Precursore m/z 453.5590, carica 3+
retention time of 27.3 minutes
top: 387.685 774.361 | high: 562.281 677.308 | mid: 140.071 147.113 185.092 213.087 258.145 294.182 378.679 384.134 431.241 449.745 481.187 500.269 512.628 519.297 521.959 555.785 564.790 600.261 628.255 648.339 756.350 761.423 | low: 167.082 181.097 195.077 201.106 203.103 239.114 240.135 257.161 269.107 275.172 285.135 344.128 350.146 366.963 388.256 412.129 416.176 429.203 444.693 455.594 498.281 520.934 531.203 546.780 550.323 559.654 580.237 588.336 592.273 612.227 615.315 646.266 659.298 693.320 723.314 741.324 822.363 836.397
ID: ETETHLEMLQK (very strong, 99%)
Calculated monoisotopic mass: 1357.6548 Da
Precursor error: +0.3 ppm
Bonds covered: 10 of 10
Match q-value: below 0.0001
Taxon: Homo sapiens
Neutral mass: 1357.655 Da
Annotation:
- y1+, 147.113
- a2+, 203.103
- b2-H2O+, 213.087
- y2-H2O+, 257.161
- y2-NH3+, 258.145
- y2+, 275.172
- y3+, 388.256
- y7++, 449.745
- y8++, 500.269
- y4+, 519.297
- y9-H2O++, 555.785
- y9++, 564.790
- b5-H2O+, 580.237
- y10++, 615.315
- y5+, 648.339
- b6-H2O+, 693.320
- y6+, 761.423
- b7-H2O+, 822.363
Probable second peptide in the scan: MPDMHFK (2+, m/z 453.20): y2+ 294.182, b3+ 344.128, y3+ 431.241, y4+ 562.281, b5+ 612.227, y5+ 677.308, y6+ 774.361

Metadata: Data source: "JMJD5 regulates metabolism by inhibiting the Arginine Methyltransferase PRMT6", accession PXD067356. The study's record names Homo sapiens and Mus musculus. Sample conditions: genotype: JMJD5 catalytically dead mutant. The peptides result from digestion with trypsin. Spectra from Orbitrap Fusion Lumos, fragmentation method HCD.